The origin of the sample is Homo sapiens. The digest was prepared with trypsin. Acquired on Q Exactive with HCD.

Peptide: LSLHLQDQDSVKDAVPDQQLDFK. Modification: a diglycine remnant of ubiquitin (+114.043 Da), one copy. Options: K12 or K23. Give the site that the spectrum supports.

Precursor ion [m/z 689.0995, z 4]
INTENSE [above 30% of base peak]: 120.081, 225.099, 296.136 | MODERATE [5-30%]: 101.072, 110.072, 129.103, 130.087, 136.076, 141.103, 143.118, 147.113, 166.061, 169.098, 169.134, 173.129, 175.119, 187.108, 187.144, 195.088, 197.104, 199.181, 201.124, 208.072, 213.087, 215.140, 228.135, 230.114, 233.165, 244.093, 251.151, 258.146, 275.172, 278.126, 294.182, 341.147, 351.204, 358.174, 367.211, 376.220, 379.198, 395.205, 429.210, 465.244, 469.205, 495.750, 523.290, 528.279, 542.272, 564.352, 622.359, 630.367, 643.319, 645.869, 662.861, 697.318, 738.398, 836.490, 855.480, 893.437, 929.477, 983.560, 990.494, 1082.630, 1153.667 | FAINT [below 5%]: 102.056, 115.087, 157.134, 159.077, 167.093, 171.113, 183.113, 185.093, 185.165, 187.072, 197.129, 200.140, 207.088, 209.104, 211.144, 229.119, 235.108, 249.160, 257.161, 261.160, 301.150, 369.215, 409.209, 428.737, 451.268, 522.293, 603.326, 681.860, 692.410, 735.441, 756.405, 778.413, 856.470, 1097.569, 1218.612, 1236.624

K12 bears the modification, and the peptide is LSLHLQDQDSVK[GG]DAVPDQQLDFK. Checked against y2+ at 294.182, y8++ at 495.750 and y8+ at 990.494: K12 fits, no fit for K23.

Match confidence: 99%
Ions assigned:
ion	m/z
immonium F	120.081
immonium H	110.072
y8+	990.494
y2+	294.182
y1-H2O+	129.103
y8++	495.750
y1+	147.113
immonium Q	101.072
a2+	173.129
b2+	201.124
internal VK[GG]DA	528.279
y1-NH3+	130.087
internal K[GG]DA	429.210
internal PDQQLD	697.318
y7+	893.437
internal PDQ	341.147
b5+	564.352
internal PDQQ	469.205
y4+	522.293
b6+	692.410
b2-H2O+	183.113
b4+	451.268
y3+	409.209
b11-H2O+	1218.612
y6+	778.413
b11+	1236.624
Another precursor seems to contribute: SHAVFTIVFTQK (2+, m/z 689.38): b2+ 225.099, y2+ 275.172, b3+ 296.136, y3+ 376.220, b4+ 395.205, y4+ 523.290, b5+ 542.272, y5+ 622.359, b6+ 643.319, y6+ 735.441, b7+ 756.405, y7+ 836.490, b8+ 855.480, y8+ 983.560, y9+ 1082.630, y10+ 1153.667